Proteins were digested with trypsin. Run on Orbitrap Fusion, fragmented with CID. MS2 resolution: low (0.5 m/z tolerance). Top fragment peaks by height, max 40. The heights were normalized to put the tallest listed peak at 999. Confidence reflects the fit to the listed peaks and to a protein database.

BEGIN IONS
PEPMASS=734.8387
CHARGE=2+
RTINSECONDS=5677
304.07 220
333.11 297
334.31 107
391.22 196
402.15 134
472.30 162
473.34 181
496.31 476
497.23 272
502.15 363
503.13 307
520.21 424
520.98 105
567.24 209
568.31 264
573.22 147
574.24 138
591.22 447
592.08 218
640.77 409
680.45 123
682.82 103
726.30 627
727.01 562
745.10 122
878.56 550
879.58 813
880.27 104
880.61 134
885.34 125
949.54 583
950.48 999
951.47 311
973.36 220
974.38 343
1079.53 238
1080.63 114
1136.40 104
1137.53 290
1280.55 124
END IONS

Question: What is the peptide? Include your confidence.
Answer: (ac)-M(ox)NSEAPTLAYWK
P(correct): 0.99
Also possible: -

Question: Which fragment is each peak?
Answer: 304.07 -> b2 | 333.11 -> y2 | 391.22 -> b3 | 496.31 -> y3 | 502.15 -> b4-H2O | 520.21 -> b4 | 567.24 -> y4 | 573.22 -> b5-H2O | 591.22 -> b5 | 592.08 -> b5 M+1 | 640.77 -> y11++ | 680.45 -> y5 | 878.56 -> y7 | 885.34 -> b8-NH3 | 949.54 -> y8 | 973.36 -> b9 | 1136.40 -> b10

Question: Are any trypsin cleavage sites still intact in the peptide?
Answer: Count: 0.

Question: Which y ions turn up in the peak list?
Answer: y2, y3, y4, y5, y7, y8 and y11.

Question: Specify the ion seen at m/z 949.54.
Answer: At m/z 949.54 the ion is y8, which denotes the last 8 residues (APTLAYWK), charge 1+.

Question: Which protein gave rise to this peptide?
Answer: glutathione transferase (AB1Y20_009985, A0AB34K642), residues 1 to 12; it is shared, with other genes numbering 1.